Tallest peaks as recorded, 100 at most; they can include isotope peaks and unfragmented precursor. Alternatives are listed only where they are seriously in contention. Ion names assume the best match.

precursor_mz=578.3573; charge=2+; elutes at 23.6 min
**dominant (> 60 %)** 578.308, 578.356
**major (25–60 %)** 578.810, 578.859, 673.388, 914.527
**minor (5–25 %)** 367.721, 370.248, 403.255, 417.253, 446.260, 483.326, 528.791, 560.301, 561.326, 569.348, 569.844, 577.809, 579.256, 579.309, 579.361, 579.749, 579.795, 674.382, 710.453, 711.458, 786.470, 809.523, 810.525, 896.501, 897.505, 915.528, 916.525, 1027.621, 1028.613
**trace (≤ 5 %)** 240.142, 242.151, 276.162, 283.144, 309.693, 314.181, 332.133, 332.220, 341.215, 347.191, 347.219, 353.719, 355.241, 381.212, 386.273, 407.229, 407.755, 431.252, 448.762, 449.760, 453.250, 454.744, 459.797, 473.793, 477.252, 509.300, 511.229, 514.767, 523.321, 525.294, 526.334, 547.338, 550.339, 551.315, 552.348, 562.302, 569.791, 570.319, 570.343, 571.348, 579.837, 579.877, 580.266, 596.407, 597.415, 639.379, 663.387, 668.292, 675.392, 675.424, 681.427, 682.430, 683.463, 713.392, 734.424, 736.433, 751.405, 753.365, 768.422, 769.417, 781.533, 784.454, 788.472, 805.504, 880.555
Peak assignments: 347.191 y3, 446.260 y4, 560.301 y5, 673.388 y6, 786.470 y7, 914.527 y8, 1027.621 y9, 370.248 b3, 483.326 b4, 596.407 b5, 710.453 b6, 809.523 b7, 880.555 b8, 897.505 y8-NH3, 448.762 y8-H2O 2+, 347.219 b6-NH3 2+, 781.533 a7, 569.348 precursor-H2O 2+, 569.844 precursor-NH3 2+, 578.356 precursor 2+, 341.215 internal-ILN, 570.343 precursor-NH3 2+ iso1, 578.859 precursor 2+ iso1, 579.361 precursor 2+ iso2, 810.525 b7 iso1, 915.528 y8 iso1, 916.525 y8 iso2
Possible identities:
1. KIQILNVAEK (confident, 99%)
Modified residues: none
Mass error: -2.0 ppm
Cleavages seen: 8 of 9
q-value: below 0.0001
Protein: TetR family transcriptional regulator (NU08_0182, A0A444W4D2)

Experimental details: Species of origin: Flavobacterium sp. F52. Conditions of this sample: strain: DSM2064 (UW101); material: whole cells; medium: minimal A medium with glucose. Proteolysis was carried out with trypsin. The spectra were recorded on Orbitrap Fusion.